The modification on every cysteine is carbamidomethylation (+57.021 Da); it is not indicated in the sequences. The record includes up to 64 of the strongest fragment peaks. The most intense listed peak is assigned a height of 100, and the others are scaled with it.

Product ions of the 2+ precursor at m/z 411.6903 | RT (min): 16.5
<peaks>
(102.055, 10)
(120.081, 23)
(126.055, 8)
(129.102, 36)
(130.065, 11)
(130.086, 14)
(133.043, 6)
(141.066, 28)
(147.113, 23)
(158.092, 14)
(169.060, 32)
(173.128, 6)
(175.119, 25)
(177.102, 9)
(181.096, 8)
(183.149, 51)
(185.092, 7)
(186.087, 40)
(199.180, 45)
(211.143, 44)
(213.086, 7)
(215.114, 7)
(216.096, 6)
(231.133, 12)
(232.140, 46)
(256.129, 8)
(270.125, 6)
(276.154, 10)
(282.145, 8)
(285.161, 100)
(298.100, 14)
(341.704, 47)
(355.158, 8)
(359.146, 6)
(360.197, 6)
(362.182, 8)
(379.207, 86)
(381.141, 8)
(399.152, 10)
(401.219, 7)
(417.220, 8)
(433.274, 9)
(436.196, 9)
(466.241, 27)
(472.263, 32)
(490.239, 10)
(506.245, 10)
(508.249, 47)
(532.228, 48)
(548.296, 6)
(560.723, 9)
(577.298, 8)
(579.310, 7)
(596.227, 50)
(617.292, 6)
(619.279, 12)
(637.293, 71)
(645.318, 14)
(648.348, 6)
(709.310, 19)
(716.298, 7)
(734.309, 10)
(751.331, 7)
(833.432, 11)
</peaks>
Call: ANEEFGR
Reliability: 99%
Elemental formula: C34H51N11O13 | Monoisotopic mass: 821.3668 Da | Precursor mass error: -0.9 ppm | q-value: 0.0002 | Order taken from the database: none
Matched peaks: {"379.207": "y3", "637.293": "y5", "508.249": "y4", "232.140": "y2", "186.087": "b2", "169.060": "b2-NH3", "175.119": "y1", "120.081": "Imm-F", "158.092": "a2", "298.100": "b3-NH3", "619.279": "y5-H2O", "490.239": "y4-H2O", "102.055": "Imm-E", "734.309": "y6-NH3", "362.182": "y3-NH3", "751.331": "y6", "215.114": "y2-NH3"}

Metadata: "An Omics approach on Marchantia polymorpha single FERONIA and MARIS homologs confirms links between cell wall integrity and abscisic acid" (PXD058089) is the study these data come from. The analysed material came from Marchantia polymorpha. Sample details: run type: fraction series; material: thallus with rhizoids; pooled conditions: Tak-1, Tak-2, Mpfer-1, Mpmri-1; extract: strong cation exchange fractionation; fraction: SCX fraction 6. Enzymatic digestion was performed using trypsin. Data were collected with HCD fragmentation on Q Exactive Plus.